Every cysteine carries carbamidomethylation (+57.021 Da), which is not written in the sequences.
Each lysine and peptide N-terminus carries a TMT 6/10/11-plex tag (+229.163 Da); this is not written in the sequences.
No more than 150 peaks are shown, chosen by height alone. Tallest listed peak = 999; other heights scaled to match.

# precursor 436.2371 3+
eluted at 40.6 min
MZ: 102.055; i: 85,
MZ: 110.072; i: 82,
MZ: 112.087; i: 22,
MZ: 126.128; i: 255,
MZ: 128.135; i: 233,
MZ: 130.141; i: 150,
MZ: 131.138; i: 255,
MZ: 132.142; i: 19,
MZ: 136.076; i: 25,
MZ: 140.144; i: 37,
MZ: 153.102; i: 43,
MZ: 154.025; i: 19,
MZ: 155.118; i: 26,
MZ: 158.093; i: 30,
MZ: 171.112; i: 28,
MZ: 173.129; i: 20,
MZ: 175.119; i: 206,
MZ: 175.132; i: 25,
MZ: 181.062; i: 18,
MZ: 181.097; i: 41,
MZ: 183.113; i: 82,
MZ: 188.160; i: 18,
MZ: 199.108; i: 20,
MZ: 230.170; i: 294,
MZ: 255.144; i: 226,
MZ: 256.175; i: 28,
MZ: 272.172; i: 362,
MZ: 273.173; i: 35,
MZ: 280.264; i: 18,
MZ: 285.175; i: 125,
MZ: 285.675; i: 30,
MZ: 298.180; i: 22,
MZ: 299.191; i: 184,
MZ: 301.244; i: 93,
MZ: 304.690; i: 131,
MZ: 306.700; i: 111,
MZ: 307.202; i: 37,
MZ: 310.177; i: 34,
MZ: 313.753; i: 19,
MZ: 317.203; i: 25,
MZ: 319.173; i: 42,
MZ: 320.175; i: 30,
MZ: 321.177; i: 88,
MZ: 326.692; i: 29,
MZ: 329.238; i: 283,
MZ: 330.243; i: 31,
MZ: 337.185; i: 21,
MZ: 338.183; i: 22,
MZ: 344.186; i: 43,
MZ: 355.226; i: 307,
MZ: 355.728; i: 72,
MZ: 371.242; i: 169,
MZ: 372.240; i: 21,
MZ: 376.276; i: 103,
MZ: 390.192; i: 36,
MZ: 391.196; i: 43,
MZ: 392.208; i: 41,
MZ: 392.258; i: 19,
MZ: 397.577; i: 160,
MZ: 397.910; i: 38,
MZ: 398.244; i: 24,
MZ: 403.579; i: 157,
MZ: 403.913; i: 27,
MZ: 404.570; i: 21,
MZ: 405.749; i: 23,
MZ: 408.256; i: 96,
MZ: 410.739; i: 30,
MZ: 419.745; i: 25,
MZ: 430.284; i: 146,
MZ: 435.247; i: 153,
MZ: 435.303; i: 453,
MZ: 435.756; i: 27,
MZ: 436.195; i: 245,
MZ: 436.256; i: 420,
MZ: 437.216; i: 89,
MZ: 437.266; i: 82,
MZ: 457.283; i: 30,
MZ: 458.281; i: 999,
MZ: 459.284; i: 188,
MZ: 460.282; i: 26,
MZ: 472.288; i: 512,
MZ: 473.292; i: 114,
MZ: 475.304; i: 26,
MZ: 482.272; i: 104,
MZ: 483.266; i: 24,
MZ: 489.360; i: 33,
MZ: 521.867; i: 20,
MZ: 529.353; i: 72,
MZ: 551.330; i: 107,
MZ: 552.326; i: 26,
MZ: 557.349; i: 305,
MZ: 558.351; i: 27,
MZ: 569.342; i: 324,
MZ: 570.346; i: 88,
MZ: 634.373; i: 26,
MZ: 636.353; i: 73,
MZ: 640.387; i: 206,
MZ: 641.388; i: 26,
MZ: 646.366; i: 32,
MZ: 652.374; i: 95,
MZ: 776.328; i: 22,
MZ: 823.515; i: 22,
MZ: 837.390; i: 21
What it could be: {"VEVT(ph)PTVPR": "confident"}
PTMs: phosphorylation on T4 | Elemental formula: C52[13C]4H97N13[15N]O19P | Bond coverage: 8 of 8 | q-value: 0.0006 | From protein: Hyccin 2 (Hycc2, Q8C729) | Position in protein: 303-311 | Order not fixed by the main ion series: none
Ion assignments:
  175.12 y1
  272.17 y2
  371.24 y3
  472.29 y4
  569.34 y5
  285.18 y5^2
  329.24 b1
  458.28 b2
  557.35 b3
  158.09 y1-17
  255.14 y2-17
  551.33 y5-18
  652.37 y6-98
  326.69 y6-98^2
  640.39 b4-98
  301.24 a1
  430.28 a2
  529.35 a3
  403.58 precursor-98^3
  171.11 internal PT-28
  181.10 internal PT-18
  199.11 internal PT
  102.06 imm. E
  112.09 imm. R-17
  230.17 whole tag
  126.13 reporter
  128.14 reporter
  130.14 reporter
  131.14 reporter
  132.14 reporter M+1
  273.17 y2 M+1
  285.68 y5^2 M+1
  330.24 b1 M+1
  403.91 precursor-98^3 M+1
  459.28 b2 M+1
  473.29 y4 M+1
  558.35 b3 M+1
  570.35 y5 M+1
  641.39 b4-98 M+1

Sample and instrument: The biological source of the sample is Mus musculus. Liver lysed in 8 M urea, reduced, alkylated and trypsin-digested. Peptides TMT-labelled and pooled, fractionated by high-pH reverse-phase HPLC into 12 fractions, IMAC phosphopeptide enrichment, then LC-MS/MS on a Q Exactive Plus. Conditions of this sample: material: liver; extract: phosphopeptides (IMAC enrichment). Digestion enzyme: trypsin. Fragmentation by HCD; spectra measured on Q Exactive Plus.